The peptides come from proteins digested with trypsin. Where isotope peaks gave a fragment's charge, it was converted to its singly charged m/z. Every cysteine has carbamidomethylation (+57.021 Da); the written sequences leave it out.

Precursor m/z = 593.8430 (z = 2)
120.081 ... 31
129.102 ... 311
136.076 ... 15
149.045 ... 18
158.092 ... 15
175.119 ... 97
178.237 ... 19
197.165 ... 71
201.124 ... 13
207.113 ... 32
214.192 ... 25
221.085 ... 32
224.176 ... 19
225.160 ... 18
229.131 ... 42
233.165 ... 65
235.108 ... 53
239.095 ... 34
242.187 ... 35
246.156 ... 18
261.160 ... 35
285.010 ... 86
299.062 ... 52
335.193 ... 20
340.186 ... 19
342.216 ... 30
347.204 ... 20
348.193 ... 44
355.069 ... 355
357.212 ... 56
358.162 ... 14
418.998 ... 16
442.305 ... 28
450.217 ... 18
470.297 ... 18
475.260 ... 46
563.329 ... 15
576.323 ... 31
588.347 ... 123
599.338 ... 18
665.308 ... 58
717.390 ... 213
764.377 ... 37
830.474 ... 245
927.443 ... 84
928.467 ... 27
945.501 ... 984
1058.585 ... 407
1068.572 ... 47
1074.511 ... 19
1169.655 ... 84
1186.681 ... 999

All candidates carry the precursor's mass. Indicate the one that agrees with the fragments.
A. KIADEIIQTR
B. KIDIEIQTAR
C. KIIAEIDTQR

Best fit: B
Looking at matched b and y ions, we get 4 for A, 13 for B and 4 for C.

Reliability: firm, 99%
Ions assigned:
158.092,y1-NH3+
175.119,y1+
214.192,a2+
224.176,b2-H2O+
225.160,b2-NH3+
229.131,y2-NH3+
242.187,b2+
246.156,y2+
340.186,b3-NH3+
347.204,y3+
357.212,b3+
358.162,internal DIE
442.305,a4+
470.297,b4+
475.260,y4+
588.347,y5+
599.338,b5+
717.390,y6+
830.474,y7+
928.467,y8-NH3+
945.501,y8+
1058.585,y9+
1186.681,parent+